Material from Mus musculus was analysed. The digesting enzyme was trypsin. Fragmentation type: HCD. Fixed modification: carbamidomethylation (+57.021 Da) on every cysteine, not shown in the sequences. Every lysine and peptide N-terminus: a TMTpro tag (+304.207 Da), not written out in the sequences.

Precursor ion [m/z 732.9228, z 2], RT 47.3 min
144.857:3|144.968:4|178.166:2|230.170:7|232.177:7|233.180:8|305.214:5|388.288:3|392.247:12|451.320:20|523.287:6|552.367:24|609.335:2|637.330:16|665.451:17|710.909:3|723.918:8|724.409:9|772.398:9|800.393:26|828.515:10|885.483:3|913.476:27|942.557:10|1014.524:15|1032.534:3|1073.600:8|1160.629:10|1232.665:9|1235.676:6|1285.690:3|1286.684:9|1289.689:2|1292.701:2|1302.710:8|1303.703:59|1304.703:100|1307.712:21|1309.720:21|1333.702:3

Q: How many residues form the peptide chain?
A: Residues: 7.

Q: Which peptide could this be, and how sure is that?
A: SMNYLTK (confident)

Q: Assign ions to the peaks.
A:
intact tag	305.214
b(1)	392.247
y(1)	451.320
b(2)	523.287
y(2)	552.367
a(3)	609.335
b(3)	637.330
y(3)	665.451
p-H2O 2+	723.918
p-NH3 2+	724.409
a(4)	772.398
b(4)	800.393
y(4)	828.515
a(5)	885.483
b(5)	913.476
y(5)	942.557
b(6)	1014.524
y(6)	1073.600

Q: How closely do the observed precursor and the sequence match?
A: The calculated m/z comes out at 732.9224, for an error of +0.5 ppm.

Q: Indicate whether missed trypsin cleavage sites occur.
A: It has none.

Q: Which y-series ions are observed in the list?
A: y1, y2, y3, y4, y5 and y6.